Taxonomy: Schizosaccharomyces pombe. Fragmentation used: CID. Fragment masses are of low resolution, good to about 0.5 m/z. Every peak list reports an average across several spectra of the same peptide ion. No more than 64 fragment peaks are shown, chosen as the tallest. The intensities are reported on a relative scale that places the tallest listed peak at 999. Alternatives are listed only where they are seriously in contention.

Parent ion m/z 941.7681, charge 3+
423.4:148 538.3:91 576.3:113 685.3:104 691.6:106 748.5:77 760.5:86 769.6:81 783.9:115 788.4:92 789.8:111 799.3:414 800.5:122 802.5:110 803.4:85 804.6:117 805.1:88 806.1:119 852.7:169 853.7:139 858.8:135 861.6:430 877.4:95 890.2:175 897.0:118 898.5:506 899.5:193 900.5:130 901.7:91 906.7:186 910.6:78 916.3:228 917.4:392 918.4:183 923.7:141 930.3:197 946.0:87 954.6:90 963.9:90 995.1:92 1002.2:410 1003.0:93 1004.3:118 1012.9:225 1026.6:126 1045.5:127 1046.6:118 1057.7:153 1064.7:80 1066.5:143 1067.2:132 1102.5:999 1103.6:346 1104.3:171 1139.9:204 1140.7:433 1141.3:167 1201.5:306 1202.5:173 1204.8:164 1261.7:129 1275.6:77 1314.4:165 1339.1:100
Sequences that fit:
#1 GEDNEFELPPEHDLVGFVNFDFTR [99%]
Formula: C128H179N31O42; Monoisotopic mass: 2822.2824 Da; Intensity explained: 51%; Cleavages seen: 14 of 23; Source protein: Phosphatidylethanolamine N-methyltransferase (cho2, O74787); Protein positions: 356-379; Organism: Schizosaccharomyces pombe; Order not shown by the fragments: G1-D3, L8-P9, P10-E11, H12-L14, D21-R24
Peak labels:
* 538.3 = y4
* 685.3 = y5
* 799.3 = y6
* 898.5 = y7
* 1045.5 = y8
* 1102.5 = y9
* 1201.5 = y10
* 783.9 = y13^2+
* 897.0 = y15^2+
* 1002.2 = y17^2+
* 1066.5 = y18^2+
* 1139.9 = y19^2+
* 760.5 = y19^3+
* 1204.8 = y20^2+
* 1261.7 = y21^2+
* 861.6 = b15^2+
* 890.2 = b16^2+
* 1012.9 = b18^2+
* 916.3 = b8-H2O
* 954.6 = b17-H2O^2+
* 899.5 = y7 isotope
* 1103.6 = y9 isotope
* 1202.5 = y10 isotope